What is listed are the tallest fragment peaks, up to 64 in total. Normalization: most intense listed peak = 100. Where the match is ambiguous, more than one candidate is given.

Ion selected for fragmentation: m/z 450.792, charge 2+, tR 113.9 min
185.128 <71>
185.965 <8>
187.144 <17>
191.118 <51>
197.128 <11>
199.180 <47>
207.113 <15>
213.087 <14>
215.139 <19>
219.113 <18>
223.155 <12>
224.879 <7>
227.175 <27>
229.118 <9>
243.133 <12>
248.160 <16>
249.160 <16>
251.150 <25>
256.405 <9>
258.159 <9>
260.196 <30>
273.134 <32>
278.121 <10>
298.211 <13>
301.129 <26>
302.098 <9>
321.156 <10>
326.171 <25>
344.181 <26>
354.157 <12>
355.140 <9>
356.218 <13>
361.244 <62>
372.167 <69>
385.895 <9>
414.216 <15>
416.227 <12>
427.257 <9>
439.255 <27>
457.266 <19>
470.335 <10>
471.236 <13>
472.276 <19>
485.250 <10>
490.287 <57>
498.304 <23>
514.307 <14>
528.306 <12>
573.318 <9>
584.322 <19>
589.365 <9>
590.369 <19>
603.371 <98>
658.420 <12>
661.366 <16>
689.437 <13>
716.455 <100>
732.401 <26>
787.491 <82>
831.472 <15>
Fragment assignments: y2 = 260.20 | y3 = 361.24 | y4 = 490.29 | y5 = 603.37 | y6 = 716.46 | y7 = 787.49 | b2 = 185.13 | b3 = 298.21 | y4-H2O = 472.28 | internal IET-H2O = 326.17 | internal IET = 344.18 | internal IIE = 356.22 | internal AIIE = 427.26 | internal IIET = 457.27
Possible identities:
1. LAIIETLK (99%)
Molecular formula: C42H77N9O12 | Explained intensity: 44% | Backbone bonds with an ion: 6 of 7 | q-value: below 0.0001 | Species: Chlorobaculum tepidum

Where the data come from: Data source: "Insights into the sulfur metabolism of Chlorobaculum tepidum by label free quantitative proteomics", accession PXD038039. The biological material was derived from Chlorobaculum tepidum TLS. Experimental condition: material: whole cell lysate; time: 40 hours post incubation. Proteolytic enzyme: trypsin. The method of fragmentation was HCD.